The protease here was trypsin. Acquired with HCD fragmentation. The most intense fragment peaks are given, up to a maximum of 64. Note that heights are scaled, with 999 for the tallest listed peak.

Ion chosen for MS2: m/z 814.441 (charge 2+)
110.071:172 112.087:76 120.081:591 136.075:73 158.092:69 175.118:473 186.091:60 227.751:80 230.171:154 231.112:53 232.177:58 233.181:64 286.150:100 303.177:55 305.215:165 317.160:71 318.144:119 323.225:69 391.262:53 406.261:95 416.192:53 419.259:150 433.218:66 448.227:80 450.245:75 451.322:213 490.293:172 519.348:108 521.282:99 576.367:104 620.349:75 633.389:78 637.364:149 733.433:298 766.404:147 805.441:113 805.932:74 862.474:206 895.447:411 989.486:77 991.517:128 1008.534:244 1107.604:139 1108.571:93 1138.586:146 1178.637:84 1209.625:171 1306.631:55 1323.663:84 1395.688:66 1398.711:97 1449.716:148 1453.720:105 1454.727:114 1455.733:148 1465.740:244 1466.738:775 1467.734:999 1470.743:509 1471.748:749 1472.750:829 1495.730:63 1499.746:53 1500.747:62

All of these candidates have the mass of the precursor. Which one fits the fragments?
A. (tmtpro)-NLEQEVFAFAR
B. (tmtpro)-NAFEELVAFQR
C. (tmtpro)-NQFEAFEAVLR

B; (tmtpro)-NAFEELVAFQR.

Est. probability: 0.99
Peak assignments:
120.081,F immonium
175.118,y1
895.447,b5
733.433,y6
1008.534,b6
862.474,y7
490.293,b2
1209.625,y10
305.215,cleaved tag
419.259,b1
637.364,b3
766.404,b4
1138.586,y9
1107.604,b7
991.517,y8
805.441,prec-H2O^2
286.150,y2-NH3
521.282,y4
1178.637,b8
112.087,R-NH3 immonium
450.245,y3
620.349,y5
805.932,prec-NH3^2
158.092,y1-NH3
433.218,y3-NH3
303.177,y2
391.262,a1